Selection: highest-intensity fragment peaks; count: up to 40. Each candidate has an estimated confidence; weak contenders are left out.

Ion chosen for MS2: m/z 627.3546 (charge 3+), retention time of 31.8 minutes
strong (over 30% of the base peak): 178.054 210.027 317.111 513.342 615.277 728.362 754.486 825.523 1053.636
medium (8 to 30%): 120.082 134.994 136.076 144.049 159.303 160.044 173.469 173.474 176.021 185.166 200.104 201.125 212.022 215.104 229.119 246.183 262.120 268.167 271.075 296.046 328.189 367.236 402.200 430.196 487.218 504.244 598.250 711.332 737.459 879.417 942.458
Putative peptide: [Carbamidomethyl]-SGDIGQIVDIAQIPAVVK
How sure: 70%
Precursor neutral mass: 1879.042 Da
Ions assigned:
246.183 y2
513.342 y5
754.486 y7
825.523 y8
1053.636 y10
317.111 b3
430.196 b4
487.218 b5
615.277 b6
728.362 b7
942.458 b9
737.459 y7-NH3
598.250 b6-NH3
711.332 b7-NH3
402.200 a4
200.104 int AQ
201.125 int DI-CO
215.104 int VD
229.119 int DI
268.167 int PAV
328.189 int IVD
367.236 int PAVV

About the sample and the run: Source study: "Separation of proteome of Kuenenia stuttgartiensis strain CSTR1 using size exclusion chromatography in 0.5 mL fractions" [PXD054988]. Source organism: Candidatus Kuenenia stuttgartensis. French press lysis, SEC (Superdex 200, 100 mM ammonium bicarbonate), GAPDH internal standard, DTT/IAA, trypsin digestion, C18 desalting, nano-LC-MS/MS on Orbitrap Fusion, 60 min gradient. Conditions of this sample: run type: fraction series; strain: CSTR1; material: cell extract; extract: size exclusion fraction F18 (0.5 mL); fraction: F18. The peptides come from proteins digested with trypsin. Acquired on Orbitrap Fusion with HCD.